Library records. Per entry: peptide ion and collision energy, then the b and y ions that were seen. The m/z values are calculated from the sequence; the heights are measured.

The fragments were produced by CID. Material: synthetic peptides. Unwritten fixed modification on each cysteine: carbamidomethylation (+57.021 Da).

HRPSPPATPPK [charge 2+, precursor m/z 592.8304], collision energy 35
244.166 182 y2
257.155 4 y5^2
288.156 2 b5^2
294.167 294 b2
336.682 18 b6^2
341.218 999 y3
354.208 3 y7^2
372.201 35 b7^2
391.220 83 b3
397.724 10 y8^2
422.725 62 b8^2
442.266 88 y4
446.250 7 y9^2
471.251 112 b9^2
478.252 56 b4
519.778 97 b10^2
524.301 66 y10^2
575.305 232 b5
610.356 45 y6
672.358 16 b6
707.409 113 y7
743.395 170 b7
794.441 16 y8
844.442 549 b8
891.493 490 y9
941.495 18 b9
1038.548 26 b10
1047.595 8 y10

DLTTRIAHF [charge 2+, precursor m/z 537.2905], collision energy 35
166.086 18 y1
229.118 45 b2
244.137 1 y4^2
294.161 3 b5^2
303.145 183 y2
322.187 8 y5^2
330.166 18 b3
350.703 4 b6^2
372.711 15 y6^2
374.182 61 y3
386.222 13 b7^2
423.235 221 y7^2
454.751 999 b8^2
479.777 355 y8^2
487.266 44 y4
587.315 72 b5
643.367 37 y5
700.399 102 b6
744.415 110 y6
771.436 633 b7
845.463 190 y7
908.495 67 b8
958.547 1 y8

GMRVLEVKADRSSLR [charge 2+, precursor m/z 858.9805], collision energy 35
345.170 13 b3
375.235 19 y3
444.239 57 b4
457.268 4 b8^2
462.267 147 y4
466.767 2 y8^2
516.301 7 y9^2
550.300 3 b10^2
557.323 20 b5
580.823 3 y10^2
618.368 390 y5
628.351 13 b11^2
637.365 33 y11^2
686.365 143 b6
715.383 19 b13^2
733.395 17 y6
771.925 999 b14^2
785.434 51 b7
804.432 23 y7
830.470 64 y14^2
913.529 39 b8
932.527 10 y8
984.566 6 b9
1031.596 66 y9
1099.593 733 b10
1160.638 3 y10
1255.694 56 b11
1273.722 29 y11
1342.726 10 b12
1372.791 6 y12
1542.842 28 b14

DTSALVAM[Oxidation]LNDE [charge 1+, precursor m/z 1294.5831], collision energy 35
375.151 15 b4
377.130 12 y3
488.235 37 b5
490.214 150 y4
587.304 178 b6
637.250 430 y5
658.341 246 b7
708.287 999 y6
805.376 731 b8
807.355 390 y7
918.460 991 b9
920.439 415 y8
991.477 196 y9
1032.503 438 b10
1078.509 226 y10
1147.530 811 b11
1179.556 45 y11

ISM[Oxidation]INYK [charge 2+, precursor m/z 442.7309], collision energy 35
147.113 68 y1
201.123 366 b2
269.155 13 y4^2
310.176 201 y2
342.673 115 y5^2
348.159 100 b3
386.189 169 y6^2
424.219 409 y3
461.243 39 b4
537.303 445 y4
575.286 47 b5
684.339 990 y5
738.349 76 b6
771.371 999 y6

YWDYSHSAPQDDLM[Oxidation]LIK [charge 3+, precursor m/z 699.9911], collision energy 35
260.197 74 y2
317.204 1 y5^2
350.150 785 b2
373.281 52 y3
374.717 23 y6^2
426.669 56 b6^2
432.231 25 y7^2
465.177 55 b3
470.185 120 b7^2
496.260 434 y8^2
505.704 331 b8^2
520.316 104 y4
554.230 88 b9^2
618.259 111 b10^2
628.240 80 b4
633.400 196 y5
675.773 106 b11^2
733.286 117 b12^2
735.867 9 y13^2
748.427 212 y6
789.828 62 b13^2
817.398 25 y14^2
852.331 55 b6
863.346 628 b14^2
863.454 628 y7
939.363 43 b7
967.951 507 y16^2
991.513 270 y8
1010.400 999 b8
1088.566 9 y9
1107.453 6 b9
1235.512 28 b10
1350.539 4 b11
1465.566 2 b12
1470.726 4 y13
1578.650 2 b13

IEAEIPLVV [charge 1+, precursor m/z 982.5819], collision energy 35
314.171 11 b3
330.239 7 y3
427.292 424 y4
443.214 44 b4
540.376 36 y5
556.298 97 b5
653.350 35 b6
669.418 15 y6
740.455 19 y7
766.435 92 b7
865.503 999 b8
869.498 25 y8

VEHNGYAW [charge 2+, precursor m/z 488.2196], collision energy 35
205.097 431 y1
229.118 10 b2
269.124 1 b5^2
276.134 220 y2
350.656 3 b6^2
366.177 48 b3
374.164 3 y6^2
386.175 15 b7^2
438.685 7 y7^2
439.198 14 y3
480.220 82 b4
496.219 2 y4
537.242 18 b5
610.262 24 y5
700.305 321 b6
747.321 24 y6
771.342 999 b7
876.363 8 y7

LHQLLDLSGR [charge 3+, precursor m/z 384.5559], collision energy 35
126.079 1 b2^2
160.090 10 y3^2
175.119 7 y1
216.632 225 y4^2
232.140 420 y2
246.650 23 b4^2
251.150 18 b2
274.145 400 y5^2
303.192 931 b5^2
319.172 876 y3
330.687 58 y6^2
360.706 787 b6^2
379.209 14 b3
417.248 999 b7^2
432.257 389 y4
460.764 431 b8^2
489.274 3 b9^2
492.293 335 b4
519.788 5 y9^2
547.283 970 y5
605.377 294 b5
660.367 3 y6
720.404 263 b6
833.488 13 b7

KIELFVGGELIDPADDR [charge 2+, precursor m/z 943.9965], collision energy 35
290.146 99 y2
371.229 28 b3
405.173 11 y3
476.210 20 y4
484.313 21 b4
487.271 13 b9^2
522.254 9 y9^2
573.263 999 y5
579.275 9 y11^2
600.355 6 b11^2
631.381 64 b5
688.290 194 y6
702.344 63 y13^2
706.395 13 b13^2
730.450 190 b6
787.471 102 b7
799.427 95 b15^2
801.374 101 y7
823.407 36 y15^2
844.493 81 b8
856.941 40 b16^2
879.949 103 y16^2
914.458 181 y8
973.535 95 b9
1043.500 63 y9
1086.619 111 b10
1100.522 162 y10
1157.543 499 y11
1199.703 244 b11
1256.612 227 y12
1314.730 829 b12
1403.680 112 y13
1411.783 9 b13
1482.820 9 b14
1516.764 56 y14
1597.847 94 b15
1645.807 27 y15
1712.874 59 b16
1758.891 11 y16

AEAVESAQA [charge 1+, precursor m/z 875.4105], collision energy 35
272.124 7 b3
289.151 6 y3
371.193 16 b4
376.183 24 y4
500.235 110 b5
505.225 108 y5
587.267 126 b6
604.294 41 y6
658.304 631 b7
675.331 87 y7
786.363 999 b8

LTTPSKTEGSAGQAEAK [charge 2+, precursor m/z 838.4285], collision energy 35
316.187 2 b3
347.193 32 y3
381.193 2 y8^2
413.239 6 b4
418.230 81 y4
429.732 3 b8^2
458.243 4 b9^2
474.225 2 y10^2
500.271 14 b5
537.277 2 b11^2
546.288 20 y5
588.796 120 y12^2
603.310 139 y6
628.366 67 b6
629.817 35 b13^2
632.312 103 y13^2
665.336 22 b14^2
674.347 113 y7
680.839 999 y14^2
729.414 89 b7
729.857 89 b15^2
731.363 739 y15^2
761.379 89 y8
765.376 32 b16^2
781.886 134 y16^2
818.400 384 y9
858.457 98 b8
915.478 35 b9
947.443 259 y10
1002.510 38 b10
1048.491 638 y11
1073.547 52 b11
1130.569 20 b12
1176.585 86 y12
1258.627 68 b13
1263.618 76 y13
1329.664 61 b14
1360.670 287 y14
1458.707 137 b15
1461.718 31 y15
1529.744 43 b16
1562.766 1 y16